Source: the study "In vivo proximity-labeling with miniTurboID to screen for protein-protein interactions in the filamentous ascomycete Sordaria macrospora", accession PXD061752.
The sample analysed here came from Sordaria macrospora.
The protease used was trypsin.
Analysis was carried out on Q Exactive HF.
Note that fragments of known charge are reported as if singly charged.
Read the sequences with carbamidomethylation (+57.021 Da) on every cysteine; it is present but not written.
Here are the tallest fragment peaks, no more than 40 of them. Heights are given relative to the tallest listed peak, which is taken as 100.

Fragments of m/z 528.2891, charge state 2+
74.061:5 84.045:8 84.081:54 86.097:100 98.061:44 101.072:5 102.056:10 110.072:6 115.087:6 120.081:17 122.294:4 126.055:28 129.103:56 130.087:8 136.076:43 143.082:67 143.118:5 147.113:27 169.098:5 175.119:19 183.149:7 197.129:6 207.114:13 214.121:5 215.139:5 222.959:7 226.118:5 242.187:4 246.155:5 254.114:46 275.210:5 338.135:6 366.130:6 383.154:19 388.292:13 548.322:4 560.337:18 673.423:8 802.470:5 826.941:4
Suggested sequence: [Formyl]-PQEIGDIKK
Confidence in the match: 0.85
Mods: formylation on the N-terminus
Calculated mass: 1054.5659 Da
Error: -2.1 ppm
Bond coverage: 7 of 8
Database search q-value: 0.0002
Protein: 60S ribosomal protein L38 (SMACR_03089, A0A8S8ZGZ8)
Location: 2-10
Protein's organism: Sordaria macrospora
Measured neutral mass: 1054.564 Da
Stretches of unproven order: G5-D6
Ion assignments: [(84.045, "E-18 immonium"), (84.081, "K-17 immonium"), (86.097, "L/I immonium"), (98.061, "a1"), (101.072, "Q immonium"), (102.056, "E immonium"), (126.055, "b1"), (129.103, "y1-18"), (130.087, "y1-17"), (147.113, "y1"), (226.118, "a2"), (242.187, "internal-IK"), (254.114, "b2"), (275.210, "y2"), (366.130, "b3-17"), (383.154, "b3"), (388.292, "y3"), (560.337, "y5"), (673.423, "y6"), (802.470, "y7")]